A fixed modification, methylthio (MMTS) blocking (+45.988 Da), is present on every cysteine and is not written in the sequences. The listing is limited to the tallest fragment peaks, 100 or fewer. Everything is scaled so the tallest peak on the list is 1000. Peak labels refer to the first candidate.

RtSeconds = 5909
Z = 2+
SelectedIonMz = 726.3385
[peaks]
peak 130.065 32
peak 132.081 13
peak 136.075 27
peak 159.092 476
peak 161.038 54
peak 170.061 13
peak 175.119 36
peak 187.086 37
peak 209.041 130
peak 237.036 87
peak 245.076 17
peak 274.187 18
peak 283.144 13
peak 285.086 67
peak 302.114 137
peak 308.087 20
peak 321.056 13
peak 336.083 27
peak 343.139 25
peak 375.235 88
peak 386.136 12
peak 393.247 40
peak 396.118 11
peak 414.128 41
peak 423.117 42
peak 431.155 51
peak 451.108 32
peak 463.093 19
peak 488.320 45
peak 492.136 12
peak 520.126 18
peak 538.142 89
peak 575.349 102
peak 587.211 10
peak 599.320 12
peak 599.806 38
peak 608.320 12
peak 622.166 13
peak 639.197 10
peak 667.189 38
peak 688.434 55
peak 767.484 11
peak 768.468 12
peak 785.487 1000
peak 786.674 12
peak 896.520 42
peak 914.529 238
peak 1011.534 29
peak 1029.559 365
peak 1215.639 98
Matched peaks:
- y(1) +R, 175.119
- y(2) +V, 274.187
- y(3) +T, 375.235
- y(4) +I, 488.320
- y(5) +S, 575.349
- y(6) +L, 688.434
- y(7) +P, 785.487
- y(7)^2+, 393.247
- y(8) +E, 914.529
- y(9) +D, 1029.559
- y(10) +W, 1215.639
- y(10)^2+, 608.320
- b(2) +SC, 237.036
- b(3) +W, 423.117
- b(4) +D, 538.142
- b(5) +E, 667.189
- y(7)-H2O, 767.484
- y(8)-H2O, 896.520
- y(10)-H2O^2+, 599.320
- y(10)-NH3^2+, 599.806
- b(4)-H2O, 520.126
- a(2), 209.041
- int(DE), 245.076
- int(WD), 302.114
- int(CW-CO), 308.087
- int(CW), 336.083
- int(WDE), 431.155
- int(CWD), 451.108
- W immonium, 159.092
Candidate peptides: {"SCWDEPLSITVR": 0.99}
Modifications: only the fixed ones; Chemical formula: C62H98N16O20S2; Theoretical neutral mass: 1450.6585 Da; Observed mass: 1450.662 Da; Order not shown by the fragments: S1-C2

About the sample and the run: The sample under study is from Rattus norvegicus. Proteolysis was carried out with trypsin. Spectra from Orbitrap Exploris 480, fragmentation method HCD.